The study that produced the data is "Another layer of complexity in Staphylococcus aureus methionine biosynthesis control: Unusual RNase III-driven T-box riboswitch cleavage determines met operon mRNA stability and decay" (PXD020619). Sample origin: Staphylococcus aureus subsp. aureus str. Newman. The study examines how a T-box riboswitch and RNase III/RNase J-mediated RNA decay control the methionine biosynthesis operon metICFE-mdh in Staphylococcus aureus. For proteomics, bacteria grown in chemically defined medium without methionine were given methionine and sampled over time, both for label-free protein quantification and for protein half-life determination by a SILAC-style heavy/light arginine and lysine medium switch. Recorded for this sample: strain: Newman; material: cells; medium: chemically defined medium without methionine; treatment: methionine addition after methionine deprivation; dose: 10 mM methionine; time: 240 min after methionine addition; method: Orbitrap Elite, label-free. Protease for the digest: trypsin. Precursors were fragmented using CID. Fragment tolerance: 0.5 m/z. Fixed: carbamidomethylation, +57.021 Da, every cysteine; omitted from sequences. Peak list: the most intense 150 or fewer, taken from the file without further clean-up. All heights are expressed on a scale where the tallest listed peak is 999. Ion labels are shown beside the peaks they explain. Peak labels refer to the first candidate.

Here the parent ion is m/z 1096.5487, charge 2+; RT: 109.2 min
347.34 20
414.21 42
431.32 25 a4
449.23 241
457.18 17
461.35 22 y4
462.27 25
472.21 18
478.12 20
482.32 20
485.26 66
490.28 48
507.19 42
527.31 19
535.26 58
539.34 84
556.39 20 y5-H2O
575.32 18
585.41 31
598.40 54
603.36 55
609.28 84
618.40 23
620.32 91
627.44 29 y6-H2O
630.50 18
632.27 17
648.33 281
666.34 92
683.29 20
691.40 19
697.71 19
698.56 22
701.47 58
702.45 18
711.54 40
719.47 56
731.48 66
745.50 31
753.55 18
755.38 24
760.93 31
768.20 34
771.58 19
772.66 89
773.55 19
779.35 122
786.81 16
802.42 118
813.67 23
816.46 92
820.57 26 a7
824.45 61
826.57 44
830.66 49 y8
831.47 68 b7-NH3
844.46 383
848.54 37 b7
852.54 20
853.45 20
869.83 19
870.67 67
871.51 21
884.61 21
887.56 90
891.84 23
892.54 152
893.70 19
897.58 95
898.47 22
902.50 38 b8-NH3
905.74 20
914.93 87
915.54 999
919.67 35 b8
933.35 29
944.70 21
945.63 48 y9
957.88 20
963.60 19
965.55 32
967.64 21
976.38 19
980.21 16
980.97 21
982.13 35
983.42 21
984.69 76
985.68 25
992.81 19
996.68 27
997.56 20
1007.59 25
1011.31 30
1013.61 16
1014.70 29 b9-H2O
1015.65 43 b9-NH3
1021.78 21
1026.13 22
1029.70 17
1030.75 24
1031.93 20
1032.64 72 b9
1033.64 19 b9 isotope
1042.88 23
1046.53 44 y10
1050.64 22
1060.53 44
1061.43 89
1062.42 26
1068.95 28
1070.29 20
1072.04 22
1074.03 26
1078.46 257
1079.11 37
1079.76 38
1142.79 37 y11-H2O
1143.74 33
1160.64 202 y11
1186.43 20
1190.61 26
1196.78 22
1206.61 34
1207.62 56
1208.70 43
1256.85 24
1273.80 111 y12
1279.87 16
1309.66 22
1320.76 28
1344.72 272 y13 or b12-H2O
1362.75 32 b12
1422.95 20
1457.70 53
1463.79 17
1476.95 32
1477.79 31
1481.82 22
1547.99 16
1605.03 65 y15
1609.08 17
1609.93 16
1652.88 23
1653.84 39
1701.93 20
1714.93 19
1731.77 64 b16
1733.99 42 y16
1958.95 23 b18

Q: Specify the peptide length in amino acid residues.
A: 20 residues in total.

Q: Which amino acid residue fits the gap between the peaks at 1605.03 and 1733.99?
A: Gap: 128.96 | Match: glutamate (E) | Residue mass: 129.04

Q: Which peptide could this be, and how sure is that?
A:
* MNNVEFIAINTDGQALNLSK 90%

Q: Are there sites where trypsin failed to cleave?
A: Count: 0.

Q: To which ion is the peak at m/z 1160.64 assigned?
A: Peak at m/z 1160.64, assigned y11: the last 11 residues (NTDGQALNLSK), charge 1+.

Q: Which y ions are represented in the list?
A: y4, y8, y9, y10, y11, y12, y15 and y16.